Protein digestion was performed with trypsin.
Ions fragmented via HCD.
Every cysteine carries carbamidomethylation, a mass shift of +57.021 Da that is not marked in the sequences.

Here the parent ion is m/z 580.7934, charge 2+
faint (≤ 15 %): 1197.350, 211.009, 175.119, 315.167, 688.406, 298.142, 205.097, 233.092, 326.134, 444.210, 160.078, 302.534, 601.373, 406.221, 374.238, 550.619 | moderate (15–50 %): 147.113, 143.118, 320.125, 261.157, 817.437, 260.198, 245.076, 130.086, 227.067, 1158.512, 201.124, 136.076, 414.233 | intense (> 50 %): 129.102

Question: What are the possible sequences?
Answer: EDVESNLINK, probability 99%

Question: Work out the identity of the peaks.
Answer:
147.113 → y1
261.157 → y2
374.238 → y3
601.373 → y5
688.406 → y6
817.437 → y7
245.076 → b2
129.102 → y1-H2O
130.086 → y1-NH3
227.067 → b2-H2O
326.134 → b3-H2O
315.167 → int. SNL
444.210 → int. ESNL

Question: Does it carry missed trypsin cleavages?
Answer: No site was missed.

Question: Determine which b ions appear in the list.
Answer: b2.

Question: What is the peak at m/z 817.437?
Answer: m/z 817.437 is identified as y7, representing the last 7 residues (ESNLINK), charge 1+.